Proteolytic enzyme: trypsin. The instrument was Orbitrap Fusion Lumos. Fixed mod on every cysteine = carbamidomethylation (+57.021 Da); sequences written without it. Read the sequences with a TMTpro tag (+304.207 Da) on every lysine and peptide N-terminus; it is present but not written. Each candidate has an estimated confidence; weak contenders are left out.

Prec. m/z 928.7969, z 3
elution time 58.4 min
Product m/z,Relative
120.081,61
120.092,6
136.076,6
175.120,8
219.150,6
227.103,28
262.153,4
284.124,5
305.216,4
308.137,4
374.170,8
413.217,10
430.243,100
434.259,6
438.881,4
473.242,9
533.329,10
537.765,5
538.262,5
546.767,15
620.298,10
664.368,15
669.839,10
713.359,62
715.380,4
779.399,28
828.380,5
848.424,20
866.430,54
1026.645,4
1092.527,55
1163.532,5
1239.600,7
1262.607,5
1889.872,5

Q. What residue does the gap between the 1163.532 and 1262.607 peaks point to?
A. Between the peaks lies a gap of 99.075, matching valine (V), for which the residue mass is 99.068.

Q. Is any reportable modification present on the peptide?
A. No, none.

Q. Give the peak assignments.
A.
y4 430.243
y7 713.359
imm. F 120.081
b7 1092.527
b5 866.430
int. PE 227.103
b4 779.399
b5-H2O 848.424
b3 664.368
b2 533.329
y4-NH3 413.217
int. PEFV 473.242
y1 175.120
int. PEF 374.170
b8 1239.600
b1 434.259
imm. Y 136.076
int. DPA 284.124
y11 1163.532
y12 1262.607
whole tag 305.216

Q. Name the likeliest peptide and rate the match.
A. EVMDSPEFVAIVAYTDPADPSAR
Confidence in the match: secure, 99%

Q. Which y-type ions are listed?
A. y1, y4, y7, y11 and y12.

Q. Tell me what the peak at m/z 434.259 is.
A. m/z 434.259: b1, the first residue (E), charge 1+.

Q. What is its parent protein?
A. PNMA family member 8B (Pnma8b, G3X9N3), residues 344 to 366.

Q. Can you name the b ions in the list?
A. b1, b2, b3, b4, b5, b7 and b8.